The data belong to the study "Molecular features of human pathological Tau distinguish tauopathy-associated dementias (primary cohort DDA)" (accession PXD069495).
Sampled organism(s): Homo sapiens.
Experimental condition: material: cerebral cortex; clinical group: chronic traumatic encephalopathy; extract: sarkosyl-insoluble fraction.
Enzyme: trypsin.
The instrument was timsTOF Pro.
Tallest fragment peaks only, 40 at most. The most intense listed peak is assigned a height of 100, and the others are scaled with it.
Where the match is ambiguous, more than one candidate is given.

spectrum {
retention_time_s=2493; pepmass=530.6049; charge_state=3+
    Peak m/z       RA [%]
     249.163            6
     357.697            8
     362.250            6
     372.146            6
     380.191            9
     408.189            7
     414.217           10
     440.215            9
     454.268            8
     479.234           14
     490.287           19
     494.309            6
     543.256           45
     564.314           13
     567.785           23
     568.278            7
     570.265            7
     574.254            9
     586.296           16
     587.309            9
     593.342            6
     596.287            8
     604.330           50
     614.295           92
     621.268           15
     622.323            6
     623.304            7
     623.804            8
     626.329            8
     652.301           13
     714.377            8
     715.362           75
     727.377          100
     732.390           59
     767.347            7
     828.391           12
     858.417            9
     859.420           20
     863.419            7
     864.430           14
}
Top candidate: YLHEALMQNEITK
Confidence in the match: almost certain
PTMs: none | Molecular formula: C70H112N18O22S | Monoisotopic mass: 1588.7919 Da | Precursor mass error: +0.6 ppm | Bonds covered: 7 of 12 | Taxon: Homo sapiens | Order not fixed by the main ion series: Y1-H3, E10-K13
Peak annotations: 249.163 = a2, 357.697 = y6-H2O++, 380.191 = int LHE, 414.217 = b3, 490.287 = y4, 543.256 = b4, 586.296 = a5, 587.309 = y5-NH3, 596.287 = b5-H2O, 604.330 = y5, 614.295 = b5, 714.377 = y6-H2O, 715.362 = y6-NH3, 727.377 = b6, 732.390 = y6, 858.417 = b7